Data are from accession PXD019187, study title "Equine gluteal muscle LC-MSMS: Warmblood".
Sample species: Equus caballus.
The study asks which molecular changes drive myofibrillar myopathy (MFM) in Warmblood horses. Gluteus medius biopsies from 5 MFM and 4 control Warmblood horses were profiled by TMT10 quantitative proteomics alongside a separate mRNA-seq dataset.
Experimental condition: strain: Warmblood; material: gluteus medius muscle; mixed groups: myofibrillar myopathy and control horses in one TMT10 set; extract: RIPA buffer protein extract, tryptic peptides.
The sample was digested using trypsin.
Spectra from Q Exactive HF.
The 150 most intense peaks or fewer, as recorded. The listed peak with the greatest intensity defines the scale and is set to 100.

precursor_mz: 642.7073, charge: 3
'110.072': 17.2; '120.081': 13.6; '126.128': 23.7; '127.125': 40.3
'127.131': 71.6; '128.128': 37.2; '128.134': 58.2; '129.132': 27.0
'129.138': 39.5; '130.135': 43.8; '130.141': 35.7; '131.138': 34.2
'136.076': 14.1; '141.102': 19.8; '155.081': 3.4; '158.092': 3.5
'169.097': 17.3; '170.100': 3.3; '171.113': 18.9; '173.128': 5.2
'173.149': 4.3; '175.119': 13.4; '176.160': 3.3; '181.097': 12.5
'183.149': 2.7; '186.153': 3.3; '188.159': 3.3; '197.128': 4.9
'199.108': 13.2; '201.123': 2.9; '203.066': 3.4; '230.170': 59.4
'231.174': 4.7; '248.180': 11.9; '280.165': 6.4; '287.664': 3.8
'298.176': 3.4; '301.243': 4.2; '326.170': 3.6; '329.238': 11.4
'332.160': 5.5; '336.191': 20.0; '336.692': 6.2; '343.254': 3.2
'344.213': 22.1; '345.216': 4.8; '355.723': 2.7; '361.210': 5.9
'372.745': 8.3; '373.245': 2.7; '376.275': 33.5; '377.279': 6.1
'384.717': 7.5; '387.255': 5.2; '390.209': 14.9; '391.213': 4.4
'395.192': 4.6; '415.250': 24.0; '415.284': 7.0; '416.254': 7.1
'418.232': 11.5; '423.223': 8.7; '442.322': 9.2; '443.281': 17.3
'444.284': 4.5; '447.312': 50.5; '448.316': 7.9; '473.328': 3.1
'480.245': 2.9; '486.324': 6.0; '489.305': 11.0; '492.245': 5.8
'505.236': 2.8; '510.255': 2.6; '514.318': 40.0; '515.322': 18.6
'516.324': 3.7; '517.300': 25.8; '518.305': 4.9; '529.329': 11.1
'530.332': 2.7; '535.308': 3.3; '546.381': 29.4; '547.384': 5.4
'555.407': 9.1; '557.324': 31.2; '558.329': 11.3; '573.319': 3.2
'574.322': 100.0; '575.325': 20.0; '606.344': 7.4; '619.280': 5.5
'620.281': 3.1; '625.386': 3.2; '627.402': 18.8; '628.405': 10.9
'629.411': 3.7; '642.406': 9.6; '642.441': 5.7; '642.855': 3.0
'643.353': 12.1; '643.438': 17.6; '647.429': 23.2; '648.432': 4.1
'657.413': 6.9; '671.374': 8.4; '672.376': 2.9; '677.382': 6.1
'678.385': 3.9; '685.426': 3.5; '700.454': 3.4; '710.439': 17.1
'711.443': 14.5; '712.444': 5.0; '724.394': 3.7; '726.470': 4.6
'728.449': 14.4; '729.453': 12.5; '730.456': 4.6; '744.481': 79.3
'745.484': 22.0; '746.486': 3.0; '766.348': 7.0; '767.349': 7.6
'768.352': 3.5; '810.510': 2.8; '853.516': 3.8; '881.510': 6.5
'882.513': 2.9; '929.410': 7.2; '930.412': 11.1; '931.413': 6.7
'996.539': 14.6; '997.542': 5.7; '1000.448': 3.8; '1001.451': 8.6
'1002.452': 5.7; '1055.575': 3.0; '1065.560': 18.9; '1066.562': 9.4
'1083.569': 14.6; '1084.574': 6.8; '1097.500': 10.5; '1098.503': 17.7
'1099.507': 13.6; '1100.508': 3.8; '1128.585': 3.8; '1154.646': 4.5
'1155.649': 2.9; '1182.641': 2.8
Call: (+229.16)-MGVGPPLDSVPTVAK(+229.16) (prob. 99%)
Formula: C81[13C]8H150N18[15N]2O24S
Calculated monoisotopic mass: 1925.1062 Da
Mass error: -3.2 ppm
Explained intensity: 59%
Backbone bonds with an ion: 13 of 14
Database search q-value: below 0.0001
Protein: Titin (TTN, A0A5F5PKC5)
Location: 18574-18588
Taxon: Equus caballus
Observed mass: 1925.100 Da
Residues whose order the peaks leave open: P6-L7
Marked peaks:
tag reporter	126.128
tag reporter	127.125
tag reporter	127.131
tag reporter	128.128
tag reporter	128.134
tag reporter	129.132
tag reporter	129.138
tag reporter	130.135
tag reporter	130.141
tag reporter	131.138
int GP	155.081
int VA	171.113
int TV-CO	173.128
int PT-H2O	181.097
int VP	197.128
int PT	199.108
int TV	201.123
int DS	203.066
whole tag	230.170
whole tag+i	231.174
int VPT-H2O	280.165
int VPT	298.176
int PLD	326.170
b_1	361.210
y_5(2+)	372.745
y_5(2+)+i	373.245
y_1	376.275
y_1+i	377.279
b_2	418.232
int PPLD	423.223
y_2	447.312
y_2+i	448.316
a_3	489.305
int PPLDS	510.255
b_3	517.300
b_3+i	518.305
y_3	546.381
y_3+i	547.384
b_4	574.322
b_4+i	575.325
y_4-H2O	629.411
y_4	647.429
y_4+i	648.432
b_5	671.374
b_5+i	672.376
y_5-H2O	726.470
y_5	744.481
y_5+i	745.484
y_5+2i	746.486
a_7	853.516
b_7	881.510
b_7+i	882.513
b_8	996.539
b_8+i	997.542
a_9	1055.575
b_9-H2O	1065.560
b_9-H2O+i	1066.562
b_9	1083.569
b_9+i	1084.574
a_10	1154.646
a_10+i	1155.649
b_10	1182.641
Probably co-isolated: (+229.16)-NAVITVPAYFNDSQR [z=3] - y_1 175.119, y_3 390.209, b_2 415.250, y_4 505.236, b_3 514.318, y_5 619.280, b_4 627.402, b_5 728.449, y_6 766.348, y_7 929.410, y_8 1000.448, y_9 1097.500